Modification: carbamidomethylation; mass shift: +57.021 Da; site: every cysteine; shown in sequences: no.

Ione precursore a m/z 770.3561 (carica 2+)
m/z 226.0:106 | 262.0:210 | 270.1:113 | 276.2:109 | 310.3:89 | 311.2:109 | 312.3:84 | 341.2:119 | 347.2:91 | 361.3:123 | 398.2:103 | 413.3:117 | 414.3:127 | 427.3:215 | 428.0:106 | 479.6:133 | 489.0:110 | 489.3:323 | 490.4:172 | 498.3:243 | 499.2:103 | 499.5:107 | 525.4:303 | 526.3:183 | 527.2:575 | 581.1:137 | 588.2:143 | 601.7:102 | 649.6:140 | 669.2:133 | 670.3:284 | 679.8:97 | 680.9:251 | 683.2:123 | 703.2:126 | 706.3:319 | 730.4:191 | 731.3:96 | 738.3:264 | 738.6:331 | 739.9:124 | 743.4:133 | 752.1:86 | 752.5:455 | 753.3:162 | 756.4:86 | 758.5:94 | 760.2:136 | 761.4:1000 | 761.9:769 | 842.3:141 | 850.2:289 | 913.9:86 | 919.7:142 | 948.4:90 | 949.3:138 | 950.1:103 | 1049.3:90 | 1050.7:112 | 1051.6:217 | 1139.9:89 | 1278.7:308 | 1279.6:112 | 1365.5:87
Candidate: ISNM[+15.9949]EVM[+15.9949]DVQVSR
Probability: 0.99
Alternative assignments: none found
Molecular formula: C61H106N18O24S2; Error: -6.0 ppm; Bond coverage: 9 of 12; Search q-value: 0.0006; Measured neutral mass: 1538.698 Da
Peak assignments: 262.0 y2, 361.3 y3, 489.3 y4, 588.2 y5, 670.3 y11^2, 703.2 y6, 761.4 precursor-18^2, 850.2 y7, 949.3 y8, 1051.6 b9, 1278.7 b11, 1279.6 b11 isotope, 1365.5 b12

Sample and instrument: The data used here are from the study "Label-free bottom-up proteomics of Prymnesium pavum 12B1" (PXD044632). Sample species: Prymnesium parvum. Conditions of this sample: strain: 12B1; material: lyophilized cell pellet; extract: tryptic peptides (urea/SDS lysate). Proteins were subjected to digestion with trypsin. Instrument: Orbitrap Fusion; fragmentation: CID. Fragment m/z values are accurate only to about 0.5.